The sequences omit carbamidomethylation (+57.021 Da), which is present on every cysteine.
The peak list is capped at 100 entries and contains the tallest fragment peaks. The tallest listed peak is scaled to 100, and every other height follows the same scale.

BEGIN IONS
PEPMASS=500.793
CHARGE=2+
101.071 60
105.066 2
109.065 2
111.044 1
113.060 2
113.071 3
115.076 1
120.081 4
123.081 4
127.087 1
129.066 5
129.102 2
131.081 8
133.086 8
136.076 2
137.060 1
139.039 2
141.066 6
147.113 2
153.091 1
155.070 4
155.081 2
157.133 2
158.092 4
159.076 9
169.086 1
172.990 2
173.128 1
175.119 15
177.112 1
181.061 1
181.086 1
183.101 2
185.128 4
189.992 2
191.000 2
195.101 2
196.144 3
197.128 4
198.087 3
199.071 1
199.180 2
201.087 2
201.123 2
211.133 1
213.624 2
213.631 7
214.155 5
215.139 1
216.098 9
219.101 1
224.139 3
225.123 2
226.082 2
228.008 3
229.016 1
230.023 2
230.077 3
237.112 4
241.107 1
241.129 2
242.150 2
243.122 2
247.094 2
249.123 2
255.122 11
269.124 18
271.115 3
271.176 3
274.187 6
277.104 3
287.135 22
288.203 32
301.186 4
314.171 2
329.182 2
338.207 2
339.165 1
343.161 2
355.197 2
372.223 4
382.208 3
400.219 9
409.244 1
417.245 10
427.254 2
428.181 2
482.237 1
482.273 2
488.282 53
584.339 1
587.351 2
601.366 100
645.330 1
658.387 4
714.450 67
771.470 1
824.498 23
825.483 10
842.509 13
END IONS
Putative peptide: ASQIIAEIR, secure
Mods: none; Calculated mass: 999.5713 Da; Backbone bonds with an ion: 7 of 8; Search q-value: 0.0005; Protein match: Dynamin-1-like protein (DNM1L, O00429); Residues: 723-731; Organism: Homo sapiens; Peptide ends: one end was not made by the enzyme; Order taken from the database: A1-S2
Peak annotations: 175.12 -> y1, 288.20 -> y2, 417.25 -> y3, 488.28 -> y4, 601.37 -> y5, 301.19 -> y5²⁺, 714.45 -> y6, 842.51 -> y7, 159.08 -> b2, 287.14 -> b3, 400.22 -> b4, 584.34 -> b6, 158.09 -> y1-NH3, 271.18 -> y2-NH3, 824.50 -> y7-H2O, 825.48 -> y7-NH3, 141.07 -> b2-H2O, 269.12 -> b3-H2O, 382.21 -> b4-H2O, 131.08 -> a2, 372.22 -> a4, 157.13 -> int(IA-CO), 185.13 -> int(IA), 198.09 -> int(SQ-H2O), 201.09 -> int(AE), 214.16 -> int(QI-CO), 216.10 -> int(SQ), 242.15 -> int(QI), 314.17 -> int(IAE), 329.18 -> int(SQI), 427.25 -> int(IIAE), 101.07 -> imm(Q)

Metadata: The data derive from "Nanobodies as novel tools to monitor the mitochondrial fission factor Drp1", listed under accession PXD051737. The sample derives from Homo sapiens. The sample: strain: U2OS; material: cell lysate pull-down (bound fraction); extract: nanotrap immunoprecipitation. Cleaved with trypsin. Measured on Q Exactive HF. Note that fragments of known charge are reported as if singly charged.